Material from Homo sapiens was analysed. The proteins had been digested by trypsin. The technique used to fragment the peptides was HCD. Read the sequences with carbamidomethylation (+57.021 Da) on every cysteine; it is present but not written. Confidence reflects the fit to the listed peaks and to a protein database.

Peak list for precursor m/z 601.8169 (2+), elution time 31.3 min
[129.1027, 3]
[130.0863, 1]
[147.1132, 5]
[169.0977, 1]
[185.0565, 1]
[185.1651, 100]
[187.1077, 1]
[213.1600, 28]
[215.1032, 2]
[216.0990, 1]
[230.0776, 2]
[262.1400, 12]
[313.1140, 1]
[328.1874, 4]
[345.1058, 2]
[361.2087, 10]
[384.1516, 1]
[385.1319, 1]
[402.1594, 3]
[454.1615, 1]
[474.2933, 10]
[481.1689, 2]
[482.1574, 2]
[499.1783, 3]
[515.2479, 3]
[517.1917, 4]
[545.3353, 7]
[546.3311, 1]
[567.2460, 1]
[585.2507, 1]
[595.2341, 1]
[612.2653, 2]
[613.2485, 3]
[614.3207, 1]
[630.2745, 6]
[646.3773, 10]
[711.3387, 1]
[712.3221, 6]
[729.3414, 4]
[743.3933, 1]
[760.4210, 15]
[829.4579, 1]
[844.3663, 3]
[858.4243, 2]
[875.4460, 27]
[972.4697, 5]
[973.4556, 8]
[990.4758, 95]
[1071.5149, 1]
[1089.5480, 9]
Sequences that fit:
  LVDN[+0.9840]NTALVDK (confident, 98%)
Modifications: deamidation on N4; Precursor error: +0.2 ppm; Matched intensity: 89%; From protein: Microtubule-associated tumor suppressor 1 (MTUS1, Q9ULD2); Organism: Homo sapiens; Measured neutral mass: 1201.619 Da; Residues whose order the peaks leave open: none
Ion assignments: 147.1132 y1; 262.1400 y2; 361.2087 y3; 474.2933 y4; 545.3353 y5; 646.3773 y6; 760.4210 y7; 875.4460 y8; 990.4758 y9; 1089.5480 y10; 213.1600 b2; 328.1874 b3; 729.3414 b7; 129.1027 y1-H2O; 130.0863 y1-NH3; 743.3933 y7-NH3; 858.4243 y8-NH3; 972.4697 y9-H2O; 973.4556 y9-NH3; 711.3387 b7-H2O; 712.3221 b7-NH3; 185.1651 a2; 187.1077 internal VD-CO; 215.1032 internal VD; 216.0990 internal NT; 230.0776 internal N[+0.9840]N; 345.1058 internal DN[+0.9840]N; 402.1594 internal N[+0.9840]NTA